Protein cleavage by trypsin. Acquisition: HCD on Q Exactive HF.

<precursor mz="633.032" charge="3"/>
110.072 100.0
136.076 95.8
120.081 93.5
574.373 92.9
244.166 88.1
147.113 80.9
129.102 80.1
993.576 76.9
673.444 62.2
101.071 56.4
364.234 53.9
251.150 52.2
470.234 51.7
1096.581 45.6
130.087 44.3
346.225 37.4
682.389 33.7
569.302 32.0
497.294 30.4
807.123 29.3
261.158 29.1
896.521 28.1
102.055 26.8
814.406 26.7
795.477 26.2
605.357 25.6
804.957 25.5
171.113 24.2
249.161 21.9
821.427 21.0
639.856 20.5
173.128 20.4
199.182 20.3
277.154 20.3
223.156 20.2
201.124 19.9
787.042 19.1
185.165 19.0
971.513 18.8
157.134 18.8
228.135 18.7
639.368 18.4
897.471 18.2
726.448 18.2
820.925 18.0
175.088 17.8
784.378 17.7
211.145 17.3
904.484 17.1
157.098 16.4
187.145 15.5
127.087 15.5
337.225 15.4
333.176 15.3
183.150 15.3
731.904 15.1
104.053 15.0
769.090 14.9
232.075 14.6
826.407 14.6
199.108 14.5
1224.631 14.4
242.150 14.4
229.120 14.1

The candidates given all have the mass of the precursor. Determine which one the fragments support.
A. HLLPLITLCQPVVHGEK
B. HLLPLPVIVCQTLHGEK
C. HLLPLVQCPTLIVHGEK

Option C: HLLPLVQCPTLIVHGEK. Matched ions (b and y): 7 for A, 6 for B and 16 for C.

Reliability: 99%
Interpreted peaks: 101.071 imm(Q) | 102.055 imm(E) | 110.072 imm(H) | 129.102 y1-H2O | 130.087 y1-NH3 | 147.113 y1 | 171.113 internal PT-CO | 183.150 internal LP-CO | 199.108 internal PT | 211.145 internal LP | 223.156 a2 | 228.135 internal VQ | 232.075 internal QC | 251.150 b2 | 333.176 y3 | 337.225 b6++ | 346.225 b3-H2O | 364.234 b3 | 470.234 y4 | 497.294 y9++ | 569.302 y5 | 574.373 b5 | 673.444 b6 | 682.389 y6 | 795.477 y7 | 896.521 y8 | 993.576 y9 | 1096.581 y10 | 1224.631 y11